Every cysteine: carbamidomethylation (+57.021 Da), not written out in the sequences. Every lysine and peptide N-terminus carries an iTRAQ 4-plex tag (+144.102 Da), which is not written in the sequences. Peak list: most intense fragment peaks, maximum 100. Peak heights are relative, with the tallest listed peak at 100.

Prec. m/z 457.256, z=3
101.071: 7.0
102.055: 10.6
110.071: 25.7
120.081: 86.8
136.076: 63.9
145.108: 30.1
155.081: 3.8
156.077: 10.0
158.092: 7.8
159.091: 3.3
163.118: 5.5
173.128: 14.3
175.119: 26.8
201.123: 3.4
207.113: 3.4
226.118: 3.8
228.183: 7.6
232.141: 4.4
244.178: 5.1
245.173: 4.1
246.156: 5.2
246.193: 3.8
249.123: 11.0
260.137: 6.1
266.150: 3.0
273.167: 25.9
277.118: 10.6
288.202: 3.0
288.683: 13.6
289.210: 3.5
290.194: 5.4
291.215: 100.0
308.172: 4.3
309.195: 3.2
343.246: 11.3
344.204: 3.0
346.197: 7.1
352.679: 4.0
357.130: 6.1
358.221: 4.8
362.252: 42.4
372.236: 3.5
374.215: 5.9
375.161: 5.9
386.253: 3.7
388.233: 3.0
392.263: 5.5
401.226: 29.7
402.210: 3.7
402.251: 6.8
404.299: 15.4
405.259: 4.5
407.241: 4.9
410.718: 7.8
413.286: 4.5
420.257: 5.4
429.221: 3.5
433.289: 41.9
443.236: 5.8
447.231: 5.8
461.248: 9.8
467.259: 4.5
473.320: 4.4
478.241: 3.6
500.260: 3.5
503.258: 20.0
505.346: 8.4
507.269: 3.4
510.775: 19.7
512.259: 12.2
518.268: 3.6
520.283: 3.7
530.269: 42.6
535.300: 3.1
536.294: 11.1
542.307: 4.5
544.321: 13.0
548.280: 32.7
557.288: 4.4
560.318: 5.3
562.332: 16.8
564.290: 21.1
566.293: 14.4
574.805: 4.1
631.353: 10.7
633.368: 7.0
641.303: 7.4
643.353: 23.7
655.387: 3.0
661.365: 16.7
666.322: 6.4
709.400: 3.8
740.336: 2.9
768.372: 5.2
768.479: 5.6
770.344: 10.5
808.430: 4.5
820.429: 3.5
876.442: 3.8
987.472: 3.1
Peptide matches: {"QTSSIFEAAK": 0.99}
Modified residues: only the fixed ones
Elemental formula: C55[13C]6H100N14[15N]2O19
Monoisotopic mass: 1368.7493 Da
Backbone bonds with an ion: 9 of 9
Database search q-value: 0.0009
Taxon: Mus musculus
Neutral mass: 1368.746 Da
Order not shown by the fragments: none
Identified fragments:
* 101.07 = immonium Q
* 102.06 = immonium E
* 120.08 = immonium F
* 145.11 = intact tag
* 173.13 = internal SI-CO
* 201.12 = internal SI
* 245.17 = a1
* 249.12 = internal FE-CO
* 273.17 = b1
* 277.12 = internal FE
* 291.22 = y1
* 346.20 = y5-H2O++
* 362.25 = y2
* 374.22 = b2
* 433.29 = y3
* 443.24 = b3-H2O
* 461.25 = b3
* 520.28 = a4
* 530.27 = b4-H2O
* 544.32 = y4-H2O
* 548.28 = b4
* 562.33 = y4
* 633.37 = a5
* 643.35 = b5-H2O
* 661.37 = b5
* 709.40 = y5
* 808.43 = b6

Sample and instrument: The sample was obtained from Mus musculus. Sample conditions: material: sperm; itraq mix: Cmtm4 knockout and wild type. The proteins were cleaved with trypsin. Spectra were acquired on Q Exactive.